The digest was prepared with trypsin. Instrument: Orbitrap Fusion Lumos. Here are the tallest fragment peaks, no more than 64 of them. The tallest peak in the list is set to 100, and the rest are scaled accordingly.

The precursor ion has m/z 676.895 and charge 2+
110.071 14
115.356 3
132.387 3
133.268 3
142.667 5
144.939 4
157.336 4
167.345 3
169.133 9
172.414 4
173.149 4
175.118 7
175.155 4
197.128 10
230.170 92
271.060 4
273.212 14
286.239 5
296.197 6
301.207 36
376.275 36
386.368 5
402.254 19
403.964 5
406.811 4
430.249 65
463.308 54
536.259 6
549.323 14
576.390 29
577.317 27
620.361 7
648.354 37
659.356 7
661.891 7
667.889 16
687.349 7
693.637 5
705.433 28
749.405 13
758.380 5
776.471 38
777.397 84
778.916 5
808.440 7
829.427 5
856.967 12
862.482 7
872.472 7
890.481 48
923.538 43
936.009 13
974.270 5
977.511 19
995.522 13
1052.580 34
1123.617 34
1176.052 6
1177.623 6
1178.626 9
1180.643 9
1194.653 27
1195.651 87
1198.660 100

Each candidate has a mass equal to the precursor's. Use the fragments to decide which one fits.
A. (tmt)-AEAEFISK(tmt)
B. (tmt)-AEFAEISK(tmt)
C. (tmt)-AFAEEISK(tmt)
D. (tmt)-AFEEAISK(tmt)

B - (tmt)-AEFAEISK(tmt).

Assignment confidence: 99%
Ion assignments:
- 230.170: intact tag
- 777.397: b5
- 430.249: b2
- 463.308: y2
- 890.481: b6
- 923.538: y6
- 776.471: y5
- 648.354: b4
- 301.207: b1
- 376.275: y1
- 1052.580: y7
- 576.390: y3
- 705.433: y4
- 577.317: b3
- 977.511: b7
- 402.254: a2
- 667.889: p-H2O++
- 273.212: a1
- 549.323: a3
- 749.405: a5
- 620.361: a4
- 862.482: a6
- 872.472: b6-H2O